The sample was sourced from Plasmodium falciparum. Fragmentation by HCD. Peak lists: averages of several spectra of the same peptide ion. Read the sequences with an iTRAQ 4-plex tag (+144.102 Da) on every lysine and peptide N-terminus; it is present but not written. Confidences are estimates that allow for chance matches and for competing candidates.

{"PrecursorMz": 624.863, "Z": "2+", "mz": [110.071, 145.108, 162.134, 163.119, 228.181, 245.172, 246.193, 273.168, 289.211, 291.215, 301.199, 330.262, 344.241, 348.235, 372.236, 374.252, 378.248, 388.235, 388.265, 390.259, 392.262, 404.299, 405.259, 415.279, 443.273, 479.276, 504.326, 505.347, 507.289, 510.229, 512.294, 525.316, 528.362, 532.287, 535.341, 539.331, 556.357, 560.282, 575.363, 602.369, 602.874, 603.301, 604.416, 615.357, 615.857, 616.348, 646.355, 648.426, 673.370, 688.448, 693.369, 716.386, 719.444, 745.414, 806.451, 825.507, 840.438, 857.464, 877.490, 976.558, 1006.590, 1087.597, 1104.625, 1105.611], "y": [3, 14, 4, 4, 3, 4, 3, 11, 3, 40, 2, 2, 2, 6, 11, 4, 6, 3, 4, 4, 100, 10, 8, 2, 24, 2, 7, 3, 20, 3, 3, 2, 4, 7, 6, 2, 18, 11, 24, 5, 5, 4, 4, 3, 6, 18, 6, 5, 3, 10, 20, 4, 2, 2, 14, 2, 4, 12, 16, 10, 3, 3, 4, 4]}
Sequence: QVALWDTK
Conf.: confident, 99%
Theoretical neutral mass: 1247.7118 Da
Share of listed intensity explained: 64%
Stretches of unproven order: none
Annotation: 392.26 y2, 291.22 y1, 443.27 b3, 693.37 y4, 507.29 y3, 556.36 b4, 616.35 p-NH3 2+, 877.49 y6, 145.11 whole tag, 806.45 y5, 857.46 b6, 273.17 b1, 372.24 b2, 976.56 y7, 615.86 p-H2O 2+, 245.17 a1, 374.25 y2-H2O, 840.44 b6-NH3, 528.36 a4, 539.33 b4-NH3, 415.28 a3, 344.24 a2